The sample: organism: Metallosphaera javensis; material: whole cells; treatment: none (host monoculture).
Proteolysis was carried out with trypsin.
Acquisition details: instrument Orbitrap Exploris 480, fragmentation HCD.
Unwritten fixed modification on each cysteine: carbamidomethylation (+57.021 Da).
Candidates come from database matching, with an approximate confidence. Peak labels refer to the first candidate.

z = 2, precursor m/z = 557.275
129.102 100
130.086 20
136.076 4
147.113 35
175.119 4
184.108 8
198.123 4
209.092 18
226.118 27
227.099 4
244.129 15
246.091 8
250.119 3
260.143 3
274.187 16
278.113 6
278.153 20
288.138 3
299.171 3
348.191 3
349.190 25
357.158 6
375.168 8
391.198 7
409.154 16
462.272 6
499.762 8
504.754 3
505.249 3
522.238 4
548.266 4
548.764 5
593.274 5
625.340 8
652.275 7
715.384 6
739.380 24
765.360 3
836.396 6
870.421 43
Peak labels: [(129.102, "y_1-H2O"), (130.086, "y_1-NH3"), (136.076, "imm(Y)"), (147.113, "y_1"), (226.118, "b_2-H2O"), (244.129, "b_2"), (246.091, "MN internal"), (250.119, "NY-CO internal"), (260.143, "y_2-H2O"), (278.113, "NY internal"), (278.153, "y_2"), (348.191, "YIA internal"), (349.190, "y_3"), (357.158, "b_3-H2O"), (375.168, "b_3"), (391.198, "NYI internal"), (409.154, "MNY internal"), (462.272, "y_4"), (499.762, "y_8^2"), (522.238, "MNYI internal"), (548.266, "prec-H2O^2"), (548.764, "prec-NH3^2"), (625.340, "y_5"), (652.275, "b_5"), (739.380, "y_6"), (765.360, "b_6"), (836.396, "b_7"), (870.421, "y_7")]
Putative peptide: DKMNYIAMK (prob. 0.99)
Modifications: none
Elemental formula: C48H80N12O14S2
Monoisotopic mass: 1112.5358 Da
Share of listed intensity explained: 84%
Bond coverage: 8 of 8
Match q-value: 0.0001
Precursor neutral mass: 1112.535 Da
Order taken from the database: none